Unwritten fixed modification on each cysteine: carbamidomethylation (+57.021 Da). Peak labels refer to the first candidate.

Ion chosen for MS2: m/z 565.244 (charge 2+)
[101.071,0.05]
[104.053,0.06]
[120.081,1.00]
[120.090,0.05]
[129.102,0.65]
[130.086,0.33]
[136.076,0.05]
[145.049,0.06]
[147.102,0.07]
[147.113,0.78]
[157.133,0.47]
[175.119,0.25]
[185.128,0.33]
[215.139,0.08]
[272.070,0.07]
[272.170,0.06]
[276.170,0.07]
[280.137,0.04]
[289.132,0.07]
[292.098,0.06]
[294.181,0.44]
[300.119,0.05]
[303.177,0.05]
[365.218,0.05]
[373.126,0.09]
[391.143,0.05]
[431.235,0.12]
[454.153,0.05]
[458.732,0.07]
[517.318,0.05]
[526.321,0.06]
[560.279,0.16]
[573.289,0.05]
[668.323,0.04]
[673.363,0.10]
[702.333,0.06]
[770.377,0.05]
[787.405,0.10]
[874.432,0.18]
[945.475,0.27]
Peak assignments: no assignments
Best hit: no reliable match
Several fragments fit a peptide of similar m/z: ALASNLEQQR [z=2] - y1 at 175.12 | b2 at 185.13 | y2 at 303.18 | y3 at 431.24 | y4 at 560.28 | y5 at 673.36 | y6 at 787.41 | y7 at 874.43 | y8 at 945.48

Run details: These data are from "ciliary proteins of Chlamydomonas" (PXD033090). Species: Chlamydomonas reinhardtii. Sample conditions: strain: 21gr (CC-1690, mt+); genotype: wild type; material: cilia. The protease used was trypsin. Instrument = Q Exactive HF; fragmentation = HCD.